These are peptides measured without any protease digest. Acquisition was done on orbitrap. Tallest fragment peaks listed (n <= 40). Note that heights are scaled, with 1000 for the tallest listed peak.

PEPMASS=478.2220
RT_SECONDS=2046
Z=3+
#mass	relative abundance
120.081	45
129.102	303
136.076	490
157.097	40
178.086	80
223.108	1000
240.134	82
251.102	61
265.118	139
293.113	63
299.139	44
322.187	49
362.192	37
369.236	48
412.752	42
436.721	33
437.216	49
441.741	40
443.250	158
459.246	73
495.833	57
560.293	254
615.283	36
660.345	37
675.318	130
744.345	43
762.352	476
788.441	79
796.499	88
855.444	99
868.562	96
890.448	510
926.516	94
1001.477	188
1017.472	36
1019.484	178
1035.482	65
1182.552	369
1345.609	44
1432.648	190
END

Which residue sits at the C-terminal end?
F, that is, phenylalanine.

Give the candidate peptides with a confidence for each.
#1 SYYEKSDTHRF | high

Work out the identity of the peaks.
322.187 = y2; 459.246 = y3; 560.293 = y4; 675.318 = y5; 762.352 = y6; 890.448 = y7; 1019.484 = y8; 1182.552 = y9; 1345.609 = y10; 251.102 = b2; 744.345 = y6-H2O; 436.721 = y7-H2O++; 437.216 = y7-NH3++; 1001.477 = y8-H2O; 223.108 = a2; 1432.648 = precursor; 265.118 = YE-CO internal; 293.113 = YE internal; 120.081 = F immonium; 136.076 = Y immonium

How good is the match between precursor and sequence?
m/z (calc) = 478.2212; error = +1.6 ppm.

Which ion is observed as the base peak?
The signal at m/z 223.108 corresponds to a2, namely the first 2 residues (SY), charge 1+, minus CO.